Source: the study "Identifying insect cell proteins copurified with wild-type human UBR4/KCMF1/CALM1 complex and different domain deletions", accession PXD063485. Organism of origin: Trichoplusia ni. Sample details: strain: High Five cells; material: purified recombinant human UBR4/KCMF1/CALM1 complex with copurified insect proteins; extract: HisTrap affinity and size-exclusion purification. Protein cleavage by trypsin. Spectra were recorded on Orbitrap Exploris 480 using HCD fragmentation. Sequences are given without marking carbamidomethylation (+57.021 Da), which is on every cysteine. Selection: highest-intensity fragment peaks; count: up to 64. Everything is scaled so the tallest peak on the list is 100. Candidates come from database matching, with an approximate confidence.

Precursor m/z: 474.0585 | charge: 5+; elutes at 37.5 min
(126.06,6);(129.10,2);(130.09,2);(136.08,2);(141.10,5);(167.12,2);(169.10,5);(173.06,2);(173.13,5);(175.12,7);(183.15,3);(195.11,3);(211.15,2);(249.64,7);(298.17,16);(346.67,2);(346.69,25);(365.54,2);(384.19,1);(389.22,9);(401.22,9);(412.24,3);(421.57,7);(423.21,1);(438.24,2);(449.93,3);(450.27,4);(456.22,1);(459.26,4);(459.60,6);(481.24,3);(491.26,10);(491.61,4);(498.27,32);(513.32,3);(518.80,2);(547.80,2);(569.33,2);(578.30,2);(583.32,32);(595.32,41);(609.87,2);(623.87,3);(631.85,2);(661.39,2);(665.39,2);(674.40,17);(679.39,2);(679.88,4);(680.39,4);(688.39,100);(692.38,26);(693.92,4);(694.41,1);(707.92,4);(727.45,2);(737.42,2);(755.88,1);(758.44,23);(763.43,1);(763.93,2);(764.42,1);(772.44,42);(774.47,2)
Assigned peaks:
y_1 +R 175.12
y_3 +PE 401.22
y_4 +P 498.27
y_4++ 249.64
y_5 +P 595.32
y_5++ 298.17
y_6 +P 692.38
y_6++ 346.69
b_3 +EHR 423.21
b_8++ 491.26
b_9++ +L 547.80
b_9+++ 365.54
b_10++ +A 583.32
b_10+++ 389.22
b_11++ +P 631.85
b_11+++ 421.57
b_12++ +L 688.39
b_12+++ 459.26
b_13+++ +P 491.61
b_14++ +A 772.44
y_3-NH3 384.19
y_4-NH3 481.24
y_5-NH3 578.30
b_12-H2O++ 679.39
b_12-NH3++ 679.88
b_14-H2O++ 763.43
AP-CO internal 141.10
PP-CO internal 167.12
AP internal 169.10
PL-CO internal 183.15
PP internal 195.11
PL internal 211.15
b_12+++ iso1 459.60
b_12-NH3++ iso1 680.39
b_14-H2O++ iso1 763.93
Candidate: EHRAPRPHLAPLPAMPPPPER - high, 99%
Mods: none
Chemical formula: C106H168N34O26S
Intensity explained: 80%
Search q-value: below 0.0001
Protein's organism: Trichoplusia ni
Neutral mass: 2365.256 Da
Residues whose order the peaks leave open: E1-R3, A4-H8, P19-E20